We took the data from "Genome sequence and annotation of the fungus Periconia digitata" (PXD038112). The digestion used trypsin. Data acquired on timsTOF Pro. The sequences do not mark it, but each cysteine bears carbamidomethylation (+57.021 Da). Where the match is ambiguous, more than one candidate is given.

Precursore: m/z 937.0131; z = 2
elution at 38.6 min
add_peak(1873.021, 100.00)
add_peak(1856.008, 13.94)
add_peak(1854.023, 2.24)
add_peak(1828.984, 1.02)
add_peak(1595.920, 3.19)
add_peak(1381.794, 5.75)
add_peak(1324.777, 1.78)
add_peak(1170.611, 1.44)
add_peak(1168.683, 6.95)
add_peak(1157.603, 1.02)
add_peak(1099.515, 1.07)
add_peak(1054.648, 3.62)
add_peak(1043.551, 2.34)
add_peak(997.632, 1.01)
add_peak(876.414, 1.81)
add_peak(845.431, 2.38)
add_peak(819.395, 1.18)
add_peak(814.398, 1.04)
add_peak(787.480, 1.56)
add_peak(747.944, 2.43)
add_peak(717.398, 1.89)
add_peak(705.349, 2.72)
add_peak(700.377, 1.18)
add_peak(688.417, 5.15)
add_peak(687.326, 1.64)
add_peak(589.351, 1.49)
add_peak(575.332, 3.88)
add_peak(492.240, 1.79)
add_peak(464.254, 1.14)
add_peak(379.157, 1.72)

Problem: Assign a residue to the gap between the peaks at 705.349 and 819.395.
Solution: Gap 114.046: asparagine (N), residue mass 114.043.

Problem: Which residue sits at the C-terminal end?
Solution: K (lysine).

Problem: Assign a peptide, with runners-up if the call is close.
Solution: YNTIGGVNGPLVILESVK
Estimated probability: 99%

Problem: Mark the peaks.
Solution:
- 379.157: b3
- 492.240: b4
- 575.332: y5
- 688.417: y6
- 705.349: b7
- 747.944: y15 2+
- 787.480: y7
- 819.395: b8
- 876.414: b9
- 997.632: y9
- 1054.648: y10
- 1168.683: y11
- 1324.777: y13
- 1381.794: y14
- 1595.920: y16
- 1873.021: prec